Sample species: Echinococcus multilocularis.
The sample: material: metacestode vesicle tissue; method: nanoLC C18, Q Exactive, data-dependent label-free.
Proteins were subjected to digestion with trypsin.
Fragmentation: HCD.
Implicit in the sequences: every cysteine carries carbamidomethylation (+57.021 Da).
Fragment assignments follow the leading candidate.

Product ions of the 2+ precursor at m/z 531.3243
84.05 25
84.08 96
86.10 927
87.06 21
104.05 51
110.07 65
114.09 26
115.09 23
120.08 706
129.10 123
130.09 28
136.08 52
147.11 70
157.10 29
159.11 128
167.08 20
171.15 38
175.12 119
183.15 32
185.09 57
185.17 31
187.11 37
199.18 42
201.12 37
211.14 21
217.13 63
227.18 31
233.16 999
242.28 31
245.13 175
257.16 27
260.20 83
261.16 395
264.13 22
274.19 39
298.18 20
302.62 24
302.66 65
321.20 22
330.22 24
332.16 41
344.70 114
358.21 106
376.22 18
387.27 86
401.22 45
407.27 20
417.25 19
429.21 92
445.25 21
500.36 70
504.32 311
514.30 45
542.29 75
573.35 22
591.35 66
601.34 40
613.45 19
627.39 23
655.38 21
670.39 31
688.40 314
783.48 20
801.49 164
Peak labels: 147.11: y1 | 260.20: y2 | 407.27: y3 | 504.32: y4 | 591.35: y5 | 688.40: y6 | 344.70: y6²⁺ | 801.49: y7 | 261.16: b2 | 655.38: b6 | 129.10: y1-H2O | 130.09: y1-NH3 | 670.39: y6-H2O | 783.48: y7-H2O | 233.16: a2 | 627.39: a6 | 157.10: internal PS-CO | 167.08: internal PS-H2O | 183.15: internal LP-CO | 185.09: internal PS | 199.18: internal IL-CO | 211.14: internal LP | 217.13: internal PF-CO | 227.18: internal IL | 245.13: internal PF | 298.18: internal LPS | 332.16: internal SPF | 358.21: internal PFI | 429.21: internal PSPF | 445.25: internal SPFI | 542.29: internal PSPFI | 84.08: immonium K-NH3 | 86.10: immonium L/I | 120.08: immonium F
What it could be:
1. FILPSPFIK: confident, 99%
Modifications: none
Chemical formula: C55H84N10O11
Explained intensity: 81%
Bonds covered: 7 of 8
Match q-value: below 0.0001
From protein: Actin protein 10 (EmuJ_000151250, A0A087VZQ1)
Taxon: Echinococcus multilocularis
Observed mass: 1060.634 Da